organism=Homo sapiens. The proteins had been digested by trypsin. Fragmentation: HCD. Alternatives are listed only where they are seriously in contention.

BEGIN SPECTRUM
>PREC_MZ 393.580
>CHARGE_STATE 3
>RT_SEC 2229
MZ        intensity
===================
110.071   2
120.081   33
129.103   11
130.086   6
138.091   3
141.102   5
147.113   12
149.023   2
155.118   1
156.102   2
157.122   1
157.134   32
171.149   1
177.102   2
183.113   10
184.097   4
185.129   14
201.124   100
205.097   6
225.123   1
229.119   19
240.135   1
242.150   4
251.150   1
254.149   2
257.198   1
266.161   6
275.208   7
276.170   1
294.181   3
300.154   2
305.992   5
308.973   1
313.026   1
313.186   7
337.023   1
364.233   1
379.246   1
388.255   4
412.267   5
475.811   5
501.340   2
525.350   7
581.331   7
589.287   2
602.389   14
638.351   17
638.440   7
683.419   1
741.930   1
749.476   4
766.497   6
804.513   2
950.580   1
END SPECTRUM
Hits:
  DLALQLLHKK, 99%
PTMs: none
Matched intensity: 65%
Bonds covered: 8 of 9
Protein's organism: Homo sapiens
Order not fixed by the main ion series: D1-L2
Annotated peaks: imm(H) = 110.071 | y1-H2O = 129.103 | y1-NH3 = 130.086 | y1 = 147.113 | internal-LA-CO = 157.134 | internal-LA = 185.129 | a2 = 201.124 | b2 = 229.119 | internal-LQ = 242.150 | internal-LH = 251.150 | y2-H2O = 257.198 | internal-HK = 266.161 | y2 = 275.208 | b3 = 300.154 | internal-ALQ = 313.186 | internal-LLH = 364.233 | internal-LHK = 379.246 | y3 = 412.267 | y8++ = 475.811 | y4 = 525.350 | y5 = 638.440 | y6 = 766.497